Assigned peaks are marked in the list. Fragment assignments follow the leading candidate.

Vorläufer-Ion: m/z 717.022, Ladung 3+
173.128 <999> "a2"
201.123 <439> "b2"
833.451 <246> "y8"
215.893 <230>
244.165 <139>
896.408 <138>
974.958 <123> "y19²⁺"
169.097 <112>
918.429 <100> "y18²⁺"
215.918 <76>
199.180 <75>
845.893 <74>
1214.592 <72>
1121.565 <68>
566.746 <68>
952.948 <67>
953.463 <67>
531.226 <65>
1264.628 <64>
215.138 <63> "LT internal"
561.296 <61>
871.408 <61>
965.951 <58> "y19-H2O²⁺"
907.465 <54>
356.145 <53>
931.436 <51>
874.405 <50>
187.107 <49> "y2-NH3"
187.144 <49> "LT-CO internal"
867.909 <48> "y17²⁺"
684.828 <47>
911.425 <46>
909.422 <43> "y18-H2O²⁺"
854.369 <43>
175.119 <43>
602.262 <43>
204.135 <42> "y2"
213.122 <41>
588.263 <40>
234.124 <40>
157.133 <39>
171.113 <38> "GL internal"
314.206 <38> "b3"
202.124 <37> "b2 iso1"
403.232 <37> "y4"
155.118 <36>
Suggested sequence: TVLTYGTGTEAAIPGLYQAGK with a calcium ion in place of two protons (+37.947 Da) (unlocalised)
Assignment confidence: 40%
Also possible: -
Neutral mass: 2148.044 Da

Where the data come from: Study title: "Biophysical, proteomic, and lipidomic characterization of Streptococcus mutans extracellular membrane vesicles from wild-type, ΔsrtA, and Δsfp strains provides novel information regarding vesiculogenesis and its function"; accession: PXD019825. The sample under study is from Streptococcus mutans serotype C. Proteolytic enzyme: trypsin. The instrument was Q Exactive HF.